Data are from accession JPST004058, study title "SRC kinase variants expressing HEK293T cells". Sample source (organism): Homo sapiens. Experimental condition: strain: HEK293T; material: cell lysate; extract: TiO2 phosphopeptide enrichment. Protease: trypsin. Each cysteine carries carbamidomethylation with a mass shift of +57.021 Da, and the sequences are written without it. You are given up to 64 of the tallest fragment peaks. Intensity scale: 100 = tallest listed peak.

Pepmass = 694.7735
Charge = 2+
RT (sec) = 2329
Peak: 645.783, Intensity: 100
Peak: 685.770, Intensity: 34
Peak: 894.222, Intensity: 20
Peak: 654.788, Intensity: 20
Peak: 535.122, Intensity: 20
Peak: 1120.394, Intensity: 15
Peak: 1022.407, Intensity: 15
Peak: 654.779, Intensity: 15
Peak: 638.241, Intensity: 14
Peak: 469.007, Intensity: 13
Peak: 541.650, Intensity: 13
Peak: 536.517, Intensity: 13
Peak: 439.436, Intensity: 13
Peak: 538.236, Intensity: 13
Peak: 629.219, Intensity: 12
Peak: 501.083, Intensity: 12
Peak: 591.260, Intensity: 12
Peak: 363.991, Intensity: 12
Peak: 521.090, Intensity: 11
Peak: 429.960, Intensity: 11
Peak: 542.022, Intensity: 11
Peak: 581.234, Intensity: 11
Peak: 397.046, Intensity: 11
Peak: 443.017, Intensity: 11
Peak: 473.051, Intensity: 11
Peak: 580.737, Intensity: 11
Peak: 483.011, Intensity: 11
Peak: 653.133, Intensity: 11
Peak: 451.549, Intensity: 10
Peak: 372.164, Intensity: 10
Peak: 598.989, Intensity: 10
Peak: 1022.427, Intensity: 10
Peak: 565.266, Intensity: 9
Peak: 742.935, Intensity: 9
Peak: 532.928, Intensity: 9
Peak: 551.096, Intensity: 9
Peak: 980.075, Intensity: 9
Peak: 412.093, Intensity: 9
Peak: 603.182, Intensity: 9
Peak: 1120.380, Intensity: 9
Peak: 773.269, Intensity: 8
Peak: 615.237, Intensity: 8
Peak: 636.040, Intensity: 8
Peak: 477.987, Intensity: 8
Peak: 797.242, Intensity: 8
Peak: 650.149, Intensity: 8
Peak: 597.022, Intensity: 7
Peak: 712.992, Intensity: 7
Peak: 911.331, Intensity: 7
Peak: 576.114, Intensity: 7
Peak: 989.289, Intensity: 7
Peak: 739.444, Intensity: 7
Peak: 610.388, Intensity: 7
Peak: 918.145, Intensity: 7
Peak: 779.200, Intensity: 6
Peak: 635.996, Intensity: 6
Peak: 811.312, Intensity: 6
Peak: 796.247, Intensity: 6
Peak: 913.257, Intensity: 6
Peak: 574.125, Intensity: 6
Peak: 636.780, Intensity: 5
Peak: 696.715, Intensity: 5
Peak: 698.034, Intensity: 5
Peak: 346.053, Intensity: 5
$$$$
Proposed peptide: HDDS[+79.9663]DEDLLHI
Probability: 0.98
Mods: phosphorylation on S4
Formula: C54H82N15O26P
Monoisotopic mass: 1387.5293 Da
Bonds covered: 6 of 10
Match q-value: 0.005
From protein: Cation-independent mannose-6-phosphate receptor (IGF2R, P11717)
Protein positions: 2481-2491
Protein's organism: Homo sapiens
Observed mass: 1387.532 Da
Order taken from the database: H1-S4
Peak labels: 535.122 b4, 629.219 b10(2+), 645.783 parent-H3PO4(2+), 650.149 b5, 685.770 parent-H2O(2+), 779.200 b6, 796.247 b7-H3PO4, 894.222 b7, 989.289 b8-H2O, 1022.407 b9-H3PO4, 1120.380 b9